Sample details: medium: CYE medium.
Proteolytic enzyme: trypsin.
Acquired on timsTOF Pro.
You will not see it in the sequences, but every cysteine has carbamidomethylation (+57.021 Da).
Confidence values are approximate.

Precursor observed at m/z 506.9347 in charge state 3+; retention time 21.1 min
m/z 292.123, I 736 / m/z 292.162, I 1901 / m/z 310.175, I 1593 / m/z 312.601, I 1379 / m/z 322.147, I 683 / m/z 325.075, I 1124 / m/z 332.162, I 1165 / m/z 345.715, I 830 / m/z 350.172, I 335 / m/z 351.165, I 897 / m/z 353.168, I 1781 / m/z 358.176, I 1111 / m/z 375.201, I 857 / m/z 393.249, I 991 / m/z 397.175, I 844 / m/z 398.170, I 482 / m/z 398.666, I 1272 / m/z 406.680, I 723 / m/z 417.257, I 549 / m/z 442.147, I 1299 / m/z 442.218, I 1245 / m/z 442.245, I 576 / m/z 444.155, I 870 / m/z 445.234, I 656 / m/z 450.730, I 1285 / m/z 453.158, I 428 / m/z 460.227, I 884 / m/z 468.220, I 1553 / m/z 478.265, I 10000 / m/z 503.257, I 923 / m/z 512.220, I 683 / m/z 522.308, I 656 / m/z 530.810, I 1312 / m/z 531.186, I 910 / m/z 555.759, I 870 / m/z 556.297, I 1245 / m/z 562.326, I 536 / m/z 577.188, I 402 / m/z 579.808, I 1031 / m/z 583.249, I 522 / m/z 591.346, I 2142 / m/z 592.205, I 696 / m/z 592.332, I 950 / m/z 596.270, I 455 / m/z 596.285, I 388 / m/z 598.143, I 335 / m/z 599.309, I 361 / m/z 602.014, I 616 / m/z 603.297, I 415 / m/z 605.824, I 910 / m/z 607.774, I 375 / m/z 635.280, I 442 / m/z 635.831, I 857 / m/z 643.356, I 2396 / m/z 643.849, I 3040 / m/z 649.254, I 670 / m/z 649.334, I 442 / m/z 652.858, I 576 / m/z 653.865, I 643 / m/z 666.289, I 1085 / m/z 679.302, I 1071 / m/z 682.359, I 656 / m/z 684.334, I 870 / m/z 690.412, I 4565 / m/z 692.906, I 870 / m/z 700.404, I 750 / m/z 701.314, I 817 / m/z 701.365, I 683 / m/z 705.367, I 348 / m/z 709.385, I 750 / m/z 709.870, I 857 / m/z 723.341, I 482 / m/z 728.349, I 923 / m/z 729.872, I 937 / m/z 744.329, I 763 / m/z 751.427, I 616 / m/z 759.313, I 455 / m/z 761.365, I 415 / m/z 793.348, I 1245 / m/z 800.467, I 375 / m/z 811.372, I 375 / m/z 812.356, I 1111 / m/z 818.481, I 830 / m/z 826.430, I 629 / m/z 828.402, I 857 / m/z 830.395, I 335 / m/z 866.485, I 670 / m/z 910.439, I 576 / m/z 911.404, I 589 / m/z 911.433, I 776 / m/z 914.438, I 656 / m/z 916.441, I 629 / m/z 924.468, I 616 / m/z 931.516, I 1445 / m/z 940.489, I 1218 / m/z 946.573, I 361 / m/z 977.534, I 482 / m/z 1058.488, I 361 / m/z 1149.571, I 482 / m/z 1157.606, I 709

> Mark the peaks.
310.18 is y2, 478.27 is y4, 591.35 is y5, 690.41 is y6, 345.72 is y6++, 818.48 is y7, 946.57 is y8, 530.81 is y9++, 709.39 is y12++, 701.31 is b6, 351.17 is b6++, 522.31 is y9-NH3++, 579.81 is y10-NH3++, 643.36 is y11-H2O++, 643.85 is y11-NH3++, 811.37 is b7-H2O, 812.36 is b7-NH3, 406.68 is b7-NH3++, 910.44 is b8-H2O, 911.43 is b8-NH3, 332.16 is int(PAY)

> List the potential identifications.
{"TNQDNKQVLPAYK": "99%"}

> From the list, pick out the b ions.
b6.

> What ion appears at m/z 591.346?
At m/z 591.346 the ion is y5, which denotes the last 5 residues (LPAYK), charge 1+.